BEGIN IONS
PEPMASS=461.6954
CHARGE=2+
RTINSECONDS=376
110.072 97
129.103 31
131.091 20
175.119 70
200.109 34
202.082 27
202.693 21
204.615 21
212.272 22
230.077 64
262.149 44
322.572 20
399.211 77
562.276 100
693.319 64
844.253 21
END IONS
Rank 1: NDMYHSR
Confidence: 99%
Chemical formula: C37H55N13O13S
Calculated mass: 921.3763 Da
Mass error: -0.1 ppm
Source protein: Cystatin-C (CST3, P01034)
Residues: 65-71
Organism: Homo sapiens
Peptide ends: one end was not made by the enzyme
Order not shown by the fragments: N1-D2
Fragment assignments: y4+ (562.276) | imm. H (110.072) | y3+ (399.211) | y1+ (175.119) | y5+ (693.319) | b2+ (230.077) | y2+ (262.149) | a2+ (202.082)

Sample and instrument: The sample material stems from Homo sapiens. Experimental condition: material: urine; method: Orbitrap Exploris 480, FAIMS 3 compensation voltages, 180 min gradient. Digestion was done with trypsin. Fragmentation | HCD.